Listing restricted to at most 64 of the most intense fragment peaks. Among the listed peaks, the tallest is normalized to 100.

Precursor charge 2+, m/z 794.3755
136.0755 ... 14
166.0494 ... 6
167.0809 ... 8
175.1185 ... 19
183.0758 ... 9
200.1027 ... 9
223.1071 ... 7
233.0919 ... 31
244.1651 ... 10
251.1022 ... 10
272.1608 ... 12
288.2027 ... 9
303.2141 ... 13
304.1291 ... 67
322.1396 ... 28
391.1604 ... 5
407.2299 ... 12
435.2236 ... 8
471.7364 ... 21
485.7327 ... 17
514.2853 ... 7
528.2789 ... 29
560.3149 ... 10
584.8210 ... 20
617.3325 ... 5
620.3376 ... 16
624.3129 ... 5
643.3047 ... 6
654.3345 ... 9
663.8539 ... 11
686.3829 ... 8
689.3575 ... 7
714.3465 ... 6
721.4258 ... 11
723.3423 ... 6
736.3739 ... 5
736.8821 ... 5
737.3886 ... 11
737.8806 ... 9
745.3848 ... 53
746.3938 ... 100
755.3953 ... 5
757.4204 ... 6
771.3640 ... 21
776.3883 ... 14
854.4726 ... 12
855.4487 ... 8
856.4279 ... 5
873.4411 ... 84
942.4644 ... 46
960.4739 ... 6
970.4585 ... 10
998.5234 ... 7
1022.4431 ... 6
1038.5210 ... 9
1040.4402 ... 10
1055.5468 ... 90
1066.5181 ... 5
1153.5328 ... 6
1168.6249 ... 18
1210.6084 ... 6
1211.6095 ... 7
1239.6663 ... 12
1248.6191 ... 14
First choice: YSALLS(+79.97)PSEQEKR - 99%
Modifications: phosphorylation on S6
Molecular formula: C65H107N18O26P
Calculated mass: 1586.7342 Da
Error: +1.4 ppm
Share of listed intensity explained: 63%
Bonds covered: 10 of 12
Source protein: Arf-GAP with coiled-coil, ANK repeat and PH domain-containing protein 2 (Acap2, Q6ZQK5)
Organism: Mus musculus
Neutral mass: 1586.736 Da
Peak labels: 136.0755 (immonium Y); 175.1185 (y1+); 223.1071 (a2+); 233.0919 (b2-H2O+); 251.1022 (b2+); 272.1608 (SAL internal); 303.2141 (y2+); 304.1291 (b3-H2O+); 322.1396 (b3+); 407.2299 (a4+); 435.2236 (b4+); 471.7364 (y8-H3PO4++); 528.2789 (y9-H3PO4++); 560.3149 (y4+); 584.8210 (y10-H3PO4++); 617.3325 (b6-H3PO4+); 620.3376 (y11-H3PO4++); 663.8539 (y12-H3PO4++); 689.3575 (y5+); 745.3848 (prec-H3PO4++); 776.3883 (y6+); 873.4411 (y7+); 942.4644 (y8-H3PO4+); 1040.4402 (y8+); 1055.5468 (y9-H3PO4+); 1153.5328 (y9+); 1168.6249 (y10-H3PO4+); 1239.6663 (y11-H3PO4+)

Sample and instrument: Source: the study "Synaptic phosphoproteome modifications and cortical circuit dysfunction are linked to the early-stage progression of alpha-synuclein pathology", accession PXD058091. Organism(s): Mus musculus. The sample: strain: C57; material: sensorimotor cortex homogenate; treatment: alpha-synuclein preformed fibrils; time: 3 months post-injection; extract: phosphopeptide enrichment (PolyMAC). For digestion, trypsin was used. Run on Orbitrap Fusion Lumos, fragmented with HCD.